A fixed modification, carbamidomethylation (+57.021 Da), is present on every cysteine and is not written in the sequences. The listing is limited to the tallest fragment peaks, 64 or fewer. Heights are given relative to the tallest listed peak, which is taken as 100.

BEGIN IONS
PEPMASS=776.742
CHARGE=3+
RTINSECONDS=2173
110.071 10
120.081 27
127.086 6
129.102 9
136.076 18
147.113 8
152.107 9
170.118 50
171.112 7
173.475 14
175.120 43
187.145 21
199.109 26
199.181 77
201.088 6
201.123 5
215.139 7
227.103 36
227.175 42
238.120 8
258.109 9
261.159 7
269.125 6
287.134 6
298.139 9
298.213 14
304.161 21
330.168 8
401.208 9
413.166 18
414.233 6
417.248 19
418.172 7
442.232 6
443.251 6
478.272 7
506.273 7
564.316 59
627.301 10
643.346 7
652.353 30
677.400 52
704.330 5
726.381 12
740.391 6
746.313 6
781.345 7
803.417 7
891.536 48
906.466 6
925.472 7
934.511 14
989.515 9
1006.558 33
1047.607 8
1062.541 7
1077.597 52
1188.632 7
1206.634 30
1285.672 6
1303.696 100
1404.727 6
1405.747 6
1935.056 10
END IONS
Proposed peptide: IIAEGANGPTTPEADK(+86.04)IFLER
Conf.: very likely
PTMs: hydroxyisobutyrylation on K16
Theoretical neutral mass: 2327.2009 Da
Backbone bonds with an ion: 14 of 20
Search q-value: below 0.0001
Order not fixed by the main ion series: E4-G8, P9-T10
Fragment matches: 1303.696 = y_10; 199.181 = a_2; 564.316 = y_4; 1077.597 = y_8; 677.400 = y_5; 891.536 = y_6; 175.120 = y_1; 227.175 = b_2; 227.103 = PE internal; 1006.558 = y_7; 1206.634 = y_9; 652.353 = y_10(2+); 120.081 = F immonium; 199.109 = PT internal; 304.161 = y_2; 417.248 = y_3; 413.166 = PEAD internal; 298.213 = b_3; 726.381 = b_8; 627.301 = PEADK(+86.04) internal; 258.109 = AEG internal; 298.139 = PEA internal; 330.168 = DK(+86.04) internal; 171.112 = PT-CO internal; 643.346 = y_10-H2O(2+); 1188.632 = y_9-H2O; 261.159 = IF internal; 443.251 = DK(+86.04)I internal; 1285.672 = y_10-H2O; 1404.727 = y_11; 287.134 = y_2-NH3; 269.125 = NGP internal; 906.466 = b_10-H2O; 201.088 = AE internal

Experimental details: The sample comes from Mus musculus. The sample was digested using trypsin. MS2 spectra: HCD, acquired on Q Exactive Plus.